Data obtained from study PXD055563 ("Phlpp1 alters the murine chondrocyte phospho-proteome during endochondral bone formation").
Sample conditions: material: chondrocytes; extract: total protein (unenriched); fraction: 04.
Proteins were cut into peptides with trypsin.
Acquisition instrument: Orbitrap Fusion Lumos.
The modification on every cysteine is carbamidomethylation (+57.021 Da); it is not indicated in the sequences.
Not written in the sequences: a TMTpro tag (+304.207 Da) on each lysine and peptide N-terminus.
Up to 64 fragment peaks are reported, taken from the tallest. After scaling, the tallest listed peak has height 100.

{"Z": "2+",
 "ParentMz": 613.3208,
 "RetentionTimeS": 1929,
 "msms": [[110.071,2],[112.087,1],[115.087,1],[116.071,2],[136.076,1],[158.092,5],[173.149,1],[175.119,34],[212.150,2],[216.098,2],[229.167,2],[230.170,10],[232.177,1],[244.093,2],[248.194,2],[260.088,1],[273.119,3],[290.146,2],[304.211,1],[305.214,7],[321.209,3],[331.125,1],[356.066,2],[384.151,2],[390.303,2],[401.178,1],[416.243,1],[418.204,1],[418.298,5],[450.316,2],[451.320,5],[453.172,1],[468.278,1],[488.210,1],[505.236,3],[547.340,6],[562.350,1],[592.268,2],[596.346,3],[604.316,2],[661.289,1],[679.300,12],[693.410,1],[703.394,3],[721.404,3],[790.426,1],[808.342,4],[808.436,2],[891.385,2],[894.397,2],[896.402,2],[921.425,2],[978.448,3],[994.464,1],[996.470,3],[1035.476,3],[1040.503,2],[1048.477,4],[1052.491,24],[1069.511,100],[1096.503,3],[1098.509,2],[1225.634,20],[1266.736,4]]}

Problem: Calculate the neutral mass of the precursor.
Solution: The neutral mass is 1224.627 Da, from (m/z − 1.00728) × 2.

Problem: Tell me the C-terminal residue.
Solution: Residue: arginine (R).

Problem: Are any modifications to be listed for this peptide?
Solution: No.

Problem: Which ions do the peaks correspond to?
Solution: 175.119 y1; 290.146 y2; 418.204 y3; 505.236 y4; 592.268 y5; 679.300 y6; 808.342 y7; 418.298 b1; 547.340 b2; 721.404 b4; 808.436 b5; 158.092 y1-NH3; 273.119 y2-NH3; 401.178 y3-NH3; 488.210 y4-NH3; 661.289 y6-H2O; 703.394 b4-H2O; 790.426 b5-H2O; 390.303 a1; 693.410 a4; 604.316 precursor-H2O^2; 1225.634 precursor; 331.125 internal SQD; 112.087 Imm-R-NH3; 305.214 intact tag

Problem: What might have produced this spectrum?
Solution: LESSSQDR (near certain, 99%)

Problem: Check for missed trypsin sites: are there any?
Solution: None.

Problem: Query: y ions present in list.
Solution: y1, y2, y3, y4, y5, y6 and y7.

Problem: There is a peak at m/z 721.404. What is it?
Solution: m/z 721.404 is due to b4, that is, the first 4 residues (LESS), charge 1+.